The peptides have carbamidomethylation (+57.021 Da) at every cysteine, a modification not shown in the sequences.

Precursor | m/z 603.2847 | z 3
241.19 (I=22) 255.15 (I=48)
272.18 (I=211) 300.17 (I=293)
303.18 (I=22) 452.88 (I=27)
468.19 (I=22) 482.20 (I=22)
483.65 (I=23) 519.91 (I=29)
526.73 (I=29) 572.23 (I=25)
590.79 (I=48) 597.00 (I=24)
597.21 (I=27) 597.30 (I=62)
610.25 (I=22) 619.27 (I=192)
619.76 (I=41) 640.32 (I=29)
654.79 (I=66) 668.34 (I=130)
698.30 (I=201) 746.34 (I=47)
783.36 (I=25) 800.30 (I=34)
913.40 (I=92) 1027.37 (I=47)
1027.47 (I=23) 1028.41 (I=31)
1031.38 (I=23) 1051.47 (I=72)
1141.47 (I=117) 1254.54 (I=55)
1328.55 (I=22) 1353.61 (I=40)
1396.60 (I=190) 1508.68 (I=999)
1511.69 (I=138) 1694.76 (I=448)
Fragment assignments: 255.15 [y2]; 272.18 [a2]; 300.17 [b2]; 597.30 [y5]; 619.27 [y11 2+]; 654.79 [y12 2+]; 668.34 [y6]; 698.30 [y13 2+]; 746.34 [y14-NH3 2+]; 1051.47 [y9]; 1508.68 [y14]; 1694.76 [y15]
Proposed sequence: IWISAGEHDMADNIVH
Assignment confidence: 99%
Formula: C79H118N22O25S
Theoretical neutral mass: 1806.8359 Da
Protein match: 3-methylmercaptopropionyl-CoA dehydrogenase (CCNA_00078, A0A0H3C3Q3)
Location: 196-211
Protein's organism: Caulobacter vibrioides
Precursor neutral mass: 1806.832 Da
Order not shown by the fragments: G6-E7, H8-M10, D12-I14, V15-H16

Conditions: organism=Caulobacter vibrioides NA1000. Sample conditions: strain: NA1000; material: whole cells. The protease used was trypsin. The spectra were recorded on timsTOF Pro.